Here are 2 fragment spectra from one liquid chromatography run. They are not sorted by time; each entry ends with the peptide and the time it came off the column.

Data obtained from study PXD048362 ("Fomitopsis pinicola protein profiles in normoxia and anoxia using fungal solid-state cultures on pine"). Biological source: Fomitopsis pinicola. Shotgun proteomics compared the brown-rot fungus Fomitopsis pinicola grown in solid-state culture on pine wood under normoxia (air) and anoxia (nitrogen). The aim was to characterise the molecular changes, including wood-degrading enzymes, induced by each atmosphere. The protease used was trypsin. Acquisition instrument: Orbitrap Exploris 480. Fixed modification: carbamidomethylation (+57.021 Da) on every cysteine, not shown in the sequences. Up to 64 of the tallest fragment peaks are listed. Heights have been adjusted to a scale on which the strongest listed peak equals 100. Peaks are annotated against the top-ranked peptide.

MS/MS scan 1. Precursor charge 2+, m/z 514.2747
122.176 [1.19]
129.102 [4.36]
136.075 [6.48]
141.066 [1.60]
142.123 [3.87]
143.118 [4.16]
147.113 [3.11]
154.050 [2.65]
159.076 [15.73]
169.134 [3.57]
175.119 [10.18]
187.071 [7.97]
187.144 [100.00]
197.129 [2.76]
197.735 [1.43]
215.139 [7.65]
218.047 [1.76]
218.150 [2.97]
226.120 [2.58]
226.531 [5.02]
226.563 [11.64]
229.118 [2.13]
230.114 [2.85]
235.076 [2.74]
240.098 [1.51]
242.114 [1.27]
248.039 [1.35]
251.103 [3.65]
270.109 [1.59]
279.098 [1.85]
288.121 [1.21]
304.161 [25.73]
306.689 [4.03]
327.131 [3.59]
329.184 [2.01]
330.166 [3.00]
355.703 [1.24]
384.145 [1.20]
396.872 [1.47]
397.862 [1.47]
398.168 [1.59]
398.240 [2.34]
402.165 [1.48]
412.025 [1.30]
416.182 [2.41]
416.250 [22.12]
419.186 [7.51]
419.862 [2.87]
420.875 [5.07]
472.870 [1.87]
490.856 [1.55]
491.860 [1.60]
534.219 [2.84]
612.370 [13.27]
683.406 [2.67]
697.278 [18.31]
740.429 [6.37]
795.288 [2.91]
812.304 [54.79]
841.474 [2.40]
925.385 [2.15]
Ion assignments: 147.113 y1; 218.150 y2; 416.250 y4; 612.370 y6; 306.689 y6^2+; 683.406 y7; 740.429 y8; 841.474 y9; 187.071 b2; 288.121 b3; 416.182 b5; 129.102 y1-18; 398.240 y4-18; 270.109 b3-18; 327.131 b4-18; 398.168 b5-18; 159.076 a2; 226.120 int(GAP); 230.114 int(ATG)
Potential peptides:
1) DATGAPVPTAK (confidence 99%)
RT (min): 20.1

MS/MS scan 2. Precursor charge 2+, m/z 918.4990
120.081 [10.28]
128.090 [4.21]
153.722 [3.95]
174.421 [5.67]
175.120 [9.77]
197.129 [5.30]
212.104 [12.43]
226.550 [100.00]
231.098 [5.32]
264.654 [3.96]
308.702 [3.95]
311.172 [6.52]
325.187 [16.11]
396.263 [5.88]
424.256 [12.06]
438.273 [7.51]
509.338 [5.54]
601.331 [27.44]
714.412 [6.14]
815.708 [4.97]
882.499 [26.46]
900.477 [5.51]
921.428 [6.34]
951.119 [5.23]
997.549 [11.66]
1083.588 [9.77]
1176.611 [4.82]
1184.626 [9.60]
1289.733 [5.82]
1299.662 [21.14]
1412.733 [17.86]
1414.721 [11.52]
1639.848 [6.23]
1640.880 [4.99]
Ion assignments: 175.120 y1; 601.331 y5; 714.412 y6; 882.499 y8; 1083.588 y10; 1184.626 y11; 1299.662 y12; 1412.733 y13; 1639.848 y15; 197.129 b2; 311.172 b3; 424.256 b4; 396.263 a4; 325.187 int(PNL); 438.273 int(PNLL)
Potential peptides:
1) VPNLLDTSNPALPTLDR (confidence 99%)
RT (min): 80.6